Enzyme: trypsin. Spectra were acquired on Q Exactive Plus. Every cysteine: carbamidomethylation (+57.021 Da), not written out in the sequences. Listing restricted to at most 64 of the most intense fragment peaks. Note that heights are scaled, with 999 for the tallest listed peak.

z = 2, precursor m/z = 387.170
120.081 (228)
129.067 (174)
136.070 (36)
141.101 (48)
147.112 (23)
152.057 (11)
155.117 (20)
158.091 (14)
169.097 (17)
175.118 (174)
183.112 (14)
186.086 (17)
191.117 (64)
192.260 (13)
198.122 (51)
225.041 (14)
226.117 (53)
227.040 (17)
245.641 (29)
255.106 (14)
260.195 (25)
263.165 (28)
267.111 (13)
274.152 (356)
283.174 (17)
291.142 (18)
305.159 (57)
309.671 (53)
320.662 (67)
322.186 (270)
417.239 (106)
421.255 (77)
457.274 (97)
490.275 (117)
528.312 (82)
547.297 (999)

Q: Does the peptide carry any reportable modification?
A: Yes, specifically phosphorylation on S4.

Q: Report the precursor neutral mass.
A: (m/z − 1.00728) × 2 = 772.325 Da.

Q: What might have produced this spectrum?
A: {"GAGS[Phospho]VFR": "99%"}

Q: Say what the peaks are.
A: [(175.118, "y1"), (322.186, "y2"), (421.255, "y3"), (129.067, "b2"), (186.086, "b3"), (305.159, "y2-NH3"), (490.275, "y4-H3PO4"), (245.641, "y4-H3PO4(2+)"), (547.297, "y5-H3PO4"), (274.152, "y5-H3PO4(2+)"), (309.671, "y6-H3PO4(2+)"), (255.106, "b4-H3PO4"), (158.091, "a3"), (120.081, "immonium F")]

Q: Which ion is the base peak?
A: mz=547.297; ion=y5-H3PO4; description=the last 5 residues (GSVFR), charge 1+ after loss of phosphoric acid